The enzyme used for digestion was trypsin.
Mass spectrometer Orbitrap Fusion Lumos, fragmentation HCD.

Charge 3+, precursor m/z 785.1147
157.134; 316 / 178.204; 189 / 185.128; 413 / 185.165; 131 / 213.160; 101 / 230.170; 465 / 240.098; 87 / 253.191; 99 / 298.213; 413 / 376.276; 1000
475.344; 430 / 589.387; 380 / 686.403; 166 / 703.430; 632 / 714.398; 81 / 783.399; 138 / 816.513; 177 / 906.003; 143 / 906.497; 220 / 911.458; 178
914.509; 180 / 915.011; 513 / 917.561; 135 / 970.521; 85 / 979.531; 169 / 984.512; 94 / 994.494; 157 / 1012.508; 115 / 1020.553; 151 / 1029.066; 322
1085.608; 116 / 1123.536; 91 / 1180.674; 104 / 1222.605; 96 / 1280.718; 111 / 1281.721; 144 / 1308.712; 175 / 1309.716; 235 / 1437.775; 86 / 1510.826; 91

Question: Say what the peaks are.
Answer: [(376.276, "y1 +K[TMT6plex]"), (475.344, "y2 +V"), (589.387, "y3 +N"), (703.430, "y4 +N"), (816.513, "y5 +L"), (917.561, "y6 +T"), (914.509, "y14 2+"), (185.128, "b2 +AL"), (298.213, "b3 +I"), (1308.712, "b12"), (686.403, "y4-NH3"), (906.003, "y14-NH3 2+"), (970.521, "y15-NH3 2+"), (157.134, "a2"), (1280.718, "a12"), (185.165, "internal IV-CO"), (213.160, "internal IV"), (230.170, "cleaved tag"), (906.497, "y14-NH3 2+ 13C"), (1281.721, "a12 13C"), (1309.716, "b12 13C")]

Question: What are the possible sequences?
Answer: ALIVEPSRELAEQTLNNVK[TMT6plex] (99%)

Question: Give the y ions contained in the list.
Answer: y1, y2, y3, y4, y5, y6 and y14.

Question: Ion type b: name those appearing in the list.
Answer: b2, b3 and b12.

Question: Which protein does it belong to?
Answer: ATP-dependent RNA helicase DDX1 (Ddx1, Q91VR5), residues 289 to 307.